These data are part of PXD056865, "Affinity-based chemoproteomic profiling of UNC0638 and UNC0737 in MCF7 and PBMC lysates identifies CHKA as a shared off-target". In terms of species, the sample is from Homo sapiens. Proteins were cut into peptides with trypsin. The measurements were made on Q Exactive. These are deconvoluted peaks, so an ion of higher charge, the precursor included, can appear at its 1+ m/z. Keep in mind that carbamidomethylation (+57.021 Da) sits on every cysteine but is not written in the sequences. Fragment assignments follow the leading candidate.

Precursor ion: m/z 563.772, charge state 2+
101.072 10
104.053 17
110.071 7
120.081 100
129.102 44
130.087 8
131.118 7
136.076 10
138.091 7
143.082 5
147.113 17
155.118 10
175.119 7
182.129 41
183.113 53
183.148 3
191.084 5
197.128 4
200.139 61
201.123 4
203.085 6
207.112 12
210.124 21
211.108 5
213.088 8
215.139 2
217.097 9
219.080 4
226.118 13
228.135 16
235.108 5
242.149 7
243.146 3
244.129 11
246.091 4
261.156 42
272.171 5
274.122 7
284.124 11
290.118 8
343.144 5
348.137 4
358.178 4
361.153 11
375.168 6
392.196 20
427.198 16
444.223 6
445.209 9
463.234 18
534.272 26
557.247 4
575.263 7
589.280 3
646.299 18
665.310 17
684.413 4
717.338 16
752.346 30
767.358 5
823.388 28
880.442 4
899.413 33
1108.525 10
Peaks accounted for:
101.072  a(1)
104.053  imm(M)
120.081  imm(F)
129.102  y(1)-H2O
130.087  y(1)-NH3
143.082  int AA
147.113  y(1)
191.084  int SM-CO
200.139  a(2)
203.085  int MA
207.112  int FS-CO
210.124  b(2)-H2O
211.108  b(2)-NH3
217.097  int FS-H2O
219.080  int SM
228.135  b(2)
235.108  int FS
243.146  y(2)-H2O
244.129  y(2)-NH3
246.091  int MN
261.156  y(2)
274.122  int MAA
290.118  int SMA
358.178  b(3)-NH3
361.153  int SMAA
375.168  y(3)-NH3
392.196  y(3)
444.223  b(4)-H2O
445.209  b(4)-NH3
463.234  y(4)
534.272  y(5)
575.263  b(5)-H2O
646.299  b(6)-H2O
665.310  y(6)
717.338  b(7)-H2O
752.346  y(7)
899.413  y(8)
ID: QVFSMAAMNK, probability 99%
Modifications: none
Molecular formula: C48H79N13O14S2
Calculated monoisotopic mass: 1125.5311 Da
Explained intensity: 69%
Bonds covered: 8 of 9
Source protein: Sterile alpha motif domain-containing protein 1 (SAMD1, Q6SPF0)
Residues: 403-412
Observed mass: 1125.529 Da
Residues whose order the peaks leave open: Q1-V2